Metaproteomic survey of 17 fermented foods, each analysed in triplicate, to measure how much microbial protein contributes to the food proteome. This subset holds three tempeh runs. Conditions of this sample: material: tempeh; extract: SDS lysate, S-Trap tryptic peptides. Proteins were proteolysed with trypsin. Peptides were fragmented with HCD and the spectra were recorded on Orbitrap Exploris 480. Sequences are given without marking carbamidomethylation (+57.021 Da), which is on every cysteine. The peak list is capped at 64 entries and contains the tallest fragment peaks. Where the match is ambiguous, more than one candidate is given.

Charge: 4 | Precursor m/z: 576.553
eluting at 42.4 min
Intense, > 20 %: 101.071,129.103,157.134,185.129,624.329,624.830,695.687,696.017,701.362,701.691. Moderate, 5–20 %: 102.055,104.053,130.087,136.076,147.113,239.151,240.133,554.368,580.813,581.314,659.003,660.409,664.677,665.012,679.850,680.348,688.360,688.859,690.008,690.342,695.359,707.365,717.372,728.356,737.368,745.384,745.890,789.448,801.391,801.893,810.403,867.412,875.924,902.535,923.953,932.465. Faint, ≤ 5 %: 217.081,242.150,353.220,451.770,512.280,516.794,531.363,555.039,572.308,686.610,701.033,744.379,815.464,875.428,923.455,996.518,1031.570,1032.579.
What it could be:
1) ALQKIMENQSEELEEKQKK | very high
Formula: C97H167N27O35S
Calculated monoisotopic mass: 2302.1839 Da
Share of listed intensity explained: 51%
Backbone bonds with an ion: 12 of 18
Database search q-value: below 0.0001
Measured neutral mass: 2302.183 Da
Peak annotations: imm. Q = 101.071, imm. E = 102.055, imm. M = 104.053, y_1-H2O = 129.103, y_1-NH3 = 130.087, y_1 = 147.113, a_2 = 157.134, b_2 = 185.129, y_7^2+ = 451.770, y_4 = 531.363, b_5 = 554.368, y_9^2+ = 580.813, y_9^2+ M+1 = 581.314, y_10^2+ = 624.329, y_5 = 660.409, y_11-NH3^2+ = 679.850, y_11-NH3^2+ M+1 = 680.348, y_11^2+ = 688.360, y_11^2+ M+1 = 688.859, y_12^2+ = 745.384, y_12^2+ M+1 = 745.890, y_6 = 789.448, y_13-NH3^2+ = 801.391, y_13-NH3^2+ M+1 = 801.893, y_14^2+ = 875.428, y_7 = 902.535, y_15-NH3^2+ = 923.455, y_15-NH3^2+ M+1 = 923.953, y_8 = 1031.570, y_8 M+1 = 1032.579